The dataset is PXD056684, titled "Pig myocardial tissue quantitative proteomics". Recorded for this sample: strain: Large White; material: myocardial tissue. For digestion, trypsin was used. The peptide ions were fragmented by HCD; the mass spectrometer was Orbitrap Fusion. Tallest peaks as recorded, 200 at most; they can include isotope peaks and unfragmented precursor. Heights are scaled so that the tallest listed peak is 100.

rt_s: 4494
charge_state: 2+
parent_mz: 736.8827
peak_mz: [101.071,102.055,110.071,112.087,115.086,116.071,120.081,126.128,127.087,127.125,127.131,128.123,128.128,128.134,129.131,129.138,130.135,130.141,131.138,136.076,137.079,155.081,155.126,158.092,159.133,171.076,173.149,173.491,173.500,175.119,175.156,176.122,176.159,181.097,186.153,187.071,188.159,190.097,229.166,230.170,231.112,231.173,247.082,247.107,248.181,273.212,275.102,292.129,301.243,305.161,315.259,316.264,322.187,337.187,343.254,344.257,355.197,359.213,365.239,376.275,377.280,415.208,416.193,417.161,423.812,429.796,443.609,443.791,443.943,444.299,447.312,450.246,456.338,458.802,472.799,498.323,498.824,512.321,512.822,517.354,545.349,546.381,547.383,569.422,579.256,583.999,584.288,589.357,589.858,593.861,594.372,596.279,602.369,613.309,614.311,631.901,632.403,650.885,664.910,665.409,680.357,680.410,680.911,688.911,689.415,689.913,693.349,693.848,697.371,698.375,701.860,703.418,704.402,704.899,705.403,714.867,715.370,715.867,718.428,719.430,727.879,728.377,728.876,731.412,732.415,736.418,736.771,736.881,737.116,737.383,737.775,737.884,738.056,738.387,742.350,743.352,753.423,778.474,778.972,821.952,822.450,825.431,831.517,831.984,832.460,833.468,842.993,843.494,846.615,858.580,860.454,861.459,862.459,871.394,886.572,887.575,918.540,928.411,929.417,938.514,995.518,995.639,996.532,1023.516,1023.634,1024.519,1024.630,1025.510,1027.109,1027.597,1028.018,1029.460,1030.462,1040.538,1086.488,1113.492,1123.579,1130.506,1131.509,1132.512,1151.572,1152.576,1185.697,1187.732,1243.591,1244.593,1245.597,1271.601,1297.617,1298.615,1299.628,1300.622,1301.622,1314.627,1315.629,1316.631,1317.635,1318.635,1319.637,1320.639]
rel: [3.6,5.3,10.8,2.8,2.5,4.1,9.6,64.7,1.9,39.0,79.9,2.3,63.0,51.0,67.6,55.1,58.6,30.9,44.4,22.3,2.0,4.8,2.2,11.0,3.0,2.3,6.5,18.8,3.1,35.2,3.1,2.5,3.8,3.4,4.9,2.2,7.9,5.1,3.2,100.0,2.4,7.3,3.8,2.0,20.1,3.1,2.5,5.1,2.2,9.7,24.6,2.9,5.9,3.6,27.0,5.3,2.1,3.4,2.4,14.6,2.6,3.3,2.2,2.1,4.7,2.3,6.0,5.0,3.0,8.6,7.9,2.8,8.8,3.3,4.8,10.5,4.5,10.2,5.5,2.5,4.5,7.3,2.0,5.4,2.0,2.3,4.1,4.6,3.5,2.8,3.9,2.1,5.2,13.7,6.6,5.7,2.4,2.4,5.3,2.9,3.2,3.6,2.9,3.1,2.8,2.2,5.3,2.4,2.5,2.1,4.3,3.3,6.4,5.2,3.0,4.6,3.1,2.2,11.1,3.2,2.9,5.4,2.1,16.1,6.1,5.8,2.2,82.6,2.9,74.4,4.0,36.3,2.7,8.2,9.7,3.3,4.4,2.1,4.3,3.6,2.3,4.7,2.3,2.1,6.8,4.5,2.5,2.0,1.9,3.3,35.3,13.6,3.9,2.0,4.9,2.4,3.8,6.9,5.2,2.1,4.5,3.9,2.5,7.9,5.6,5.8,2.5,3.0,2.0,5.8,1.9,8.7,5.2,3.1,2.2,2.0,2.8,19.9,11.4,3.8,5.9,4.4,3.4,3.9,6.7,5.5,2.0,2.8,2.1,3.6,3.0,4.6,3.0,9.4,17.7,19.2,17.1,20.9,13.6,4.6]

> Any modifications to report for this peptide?
Yes, the peptide is modified: a TMT 6/10/11-plex tag on the N-terminus.

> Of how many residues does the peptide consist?
The peptide is 10 residues long.

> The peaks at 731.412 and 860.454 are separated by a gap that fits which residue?
The interval measures 129.042 and matches glutamate (E), residue mass 129.043.

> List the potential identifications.
[+229.1629]-LTTGEEYQFR (firm, 99%)

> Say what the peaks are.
[(175.119, "y1"), (322.187, "y2"), (450.246, "y3"), (613.309, "y4"), (742.350, "y5"), (871.394, "y6"), (928.411, "y7"), (1029.460, "y8"), (1130.506, "y9"), (343.254, "b1"), (444.299, "b2"), (545.349, "b3"), (602.369, "b4"), (731.412, "b5"), (860.454, "b6"), (1023.516, "b7"), (1151.572, "b8"), (158.092, "y1-NH3"), (305.161, "y2-NH3"), (596.279, "y4-NH3"), (1113.492, "y9-NH3"), (315.259, "a1"), (517.354, "a3"), (703.418, "a5"), (832.460, "a6"), (995.518, "a7"), (1123.579, "a8"), (727.879, "prec-H2O 2+"), (736.881, "prec 2+"), (417.161, "int(TGEE)"), (101.071, "Imm-Q"), (102.055, "Imm-E"), (112.087, "Imm-R-NH3"), (120.081, "Imm-F"), (136.076, "Imm-Y"), (230.170, "cleaved tag"), (126.128, "tag reporter"), (127.125, "tag reporter"), (127.131, "tag reporter"), (128.123, "tag reporter"), (128.128, "tag reporter"), (128.134, "tag reporter"), (129.131, "tag reporter"), (129.138, "tag reporter"), (130.135, "tag reporter"), (130.141, "tag reporter"), (131.138, "tag reporter"), (137.079, "Imm-Y isotope"), (176.122, "y1 isotope"), (231.173, "cleaved tag isotope"), (316.264, "a1 isotope"), (344.257, "b1 isotope"), (614.311, "y4 isotope"), (732.415, "b5 isotope"), (737.383, "prec 2+ isotope"), (737.884, "prec 2+ 2nd isotope"), (738.387, "prec 2+ 3rd isotope"), (743.352, "y5 isotope"), (833.468, "a6 isotope"), (861.459, "b6 isotope"), (862.459, "b6 2nd isotope"), (929.417, "y7 isotope"), (1024.519, "b7 isotope"), (1030.462, "y8 isotope"), (1131.509, "y9 isotope"), (1132.512, "y9 2nd isotope"), (1152.576, "b8 isotope")]

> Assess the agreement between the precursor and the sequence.
Referenced to the computed m/z of 736.8828, the error is -0.1 ppm.

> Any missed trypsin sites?
Missed cleavages: none.

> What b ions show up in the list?
b1, b2, b3, b4, b5, b6, b7 and b8.

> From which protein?
Titin (A0A480SN35), residues 21409 to 21418; the same sequence is also encoded elsewhere (other genes: 18).